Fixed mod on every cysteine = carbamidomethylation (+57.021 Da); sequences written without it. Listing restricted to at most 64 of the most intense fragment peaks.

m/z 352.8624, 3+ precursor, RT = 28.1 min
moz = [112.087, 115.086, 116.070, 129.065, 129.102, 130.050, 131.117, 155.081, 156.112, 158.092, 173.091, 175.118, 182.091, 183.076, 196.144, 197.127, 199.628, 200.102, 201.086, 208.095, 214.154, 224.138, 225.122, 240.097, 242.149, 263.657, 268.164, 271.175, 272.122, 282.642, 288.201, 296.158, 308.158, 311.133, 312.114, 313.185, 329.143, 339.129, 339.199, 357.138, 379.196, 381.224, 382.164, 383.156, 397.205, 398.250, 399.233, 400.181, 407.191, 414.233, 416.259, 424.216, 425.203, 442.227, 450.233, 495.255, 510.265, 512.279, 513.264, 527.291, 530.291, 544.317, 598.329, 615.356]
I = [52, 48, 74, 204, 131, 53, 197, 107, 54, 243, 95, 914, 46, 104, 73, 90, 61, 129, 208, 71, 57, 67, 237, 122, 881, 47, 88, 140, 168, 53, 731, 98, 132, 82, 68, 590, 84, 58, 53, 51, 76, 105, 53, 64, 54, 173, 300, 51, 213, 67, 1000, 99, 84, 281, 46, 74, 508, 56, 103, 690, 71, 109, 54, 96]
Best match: LQAEAQQLR, confident, 99%
Cleavages seen: 7 of 8; Neutral mass: 1055.565 Da; Residues the ladder does not order: L1-Q2
Assignments: 175.118 is y1, 288.201 is y2, 416.259 is y3, 544.317 is y4, 615.356 is y5, 242.149 is b2, 313.185 is b3, 442.227 is b4, 513.264 is b5, 158.092 is y1-NH3, 271.175 is y2-NH3, 398.250 is y3-H2O, 399.233 is y3-NH3, 527.291 is y4-NH3, 598.329 is y5-NH3, 224.138 is b2-H2O, 225.122 is b2-NH3, 296.158 is b3-NH3, 424.216 is b4-H2O, 425.203 is b4-NH3, 495.255 is b5-H2O, 214.154 is a2, 414.233 is a4, 173.091 is int. AE-CO, 183.076 is int. AE-H2O, 200.102 is int. QA, 201.086 is int. AE, 272.122 is int. AEA, 311.133 is int. QAE-H2O, 329.143 is int. QAE, 400.181 is int. QAEA, 112.087 is R-NH3 immonium

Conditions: Species of origin: Homo sapiens. The protease used was trypsin. Fragmentation by HCD.